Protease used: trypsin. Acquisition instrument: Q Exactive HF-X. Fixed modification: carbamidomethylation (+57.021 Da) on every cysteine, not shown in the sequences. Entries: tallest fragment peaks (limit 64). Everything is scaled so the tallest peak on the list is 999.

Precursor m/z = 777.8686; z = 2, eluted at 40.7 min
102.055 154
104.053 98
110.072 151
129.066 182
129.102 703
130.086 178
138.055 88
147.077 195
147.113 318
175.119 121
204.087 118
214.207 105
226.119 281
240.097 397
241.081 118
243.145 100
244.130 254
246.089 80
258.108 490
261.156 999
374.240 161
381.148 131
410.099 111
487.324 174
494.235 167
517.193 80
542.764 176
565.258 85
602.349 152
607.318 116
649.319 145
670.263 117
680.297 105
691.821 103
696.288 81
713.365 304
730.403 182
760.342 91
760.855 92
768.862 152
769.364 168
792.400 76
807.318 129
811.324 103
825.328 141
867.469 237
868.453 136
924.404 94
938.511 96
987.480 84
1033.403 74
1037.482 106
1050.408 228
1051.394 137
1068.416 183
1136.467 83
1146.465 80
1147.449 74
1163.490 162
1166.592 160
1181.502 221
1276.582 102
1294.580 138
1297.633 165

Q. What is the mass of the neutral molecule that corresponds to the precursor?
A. 1553.723 Da, obtained as 2 × (m/z − 1.00728).

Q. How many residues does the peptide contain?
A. Number of residues: 13.

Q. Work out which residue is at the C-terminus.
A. The residue is lysine (K).

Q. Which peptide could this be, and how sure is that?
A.
#1 EQMNNAHQDLINK [0.99]

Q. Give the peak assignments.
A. a1+ = 102.055, imm. M = 104.053, imm. H = 110.072, y1-H2O+ = 129.102, y1-NH3+ = 130.086, y1+ = 147.113, b2-H2O+ = 240.097, b2-NH3+ = 241.081, y2-H2O+ = 243.145, y2-NH3+ = 244.130, MN internal = 246.089, b2+ = 258.108, y2+ = 261.156, y3+ = 374.240, HQD internal = 381.148, y4+ = 487.324, HQDL internal = 494.235, y5+ = 602.349, y11++ = 649.319, b6-H2O+ = 670.263, y6+ = 730.403, precursor-H2O++ = 768.862, precursor-NH3++ = 769.364, b7-H2O+ = 807.318, b7+ = 825.328, y7+ = 867.469, y8+ = 938.511, b9-H2O+ = 1050.408, b9-NH3+ = 1051.394, b9+ = 1068.416, b10-H2O+ = 1163.490, y10+ = 1166.592, b10+ = 1181.502, b11-H2O+ = 1276.582, b11+ = 1294.580, y11+ = 1297.633

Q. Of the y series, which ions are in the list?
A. y1, y2, y3, y4, y5, y6, y7, y8, y10 and y11.

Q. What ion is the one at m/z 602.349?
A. For m/z 602.349, the assignment is y5+: the last 5 residues (DLINK), charge 1+.

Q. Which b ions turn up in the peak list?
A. b2, b7, b9, b10 and b11.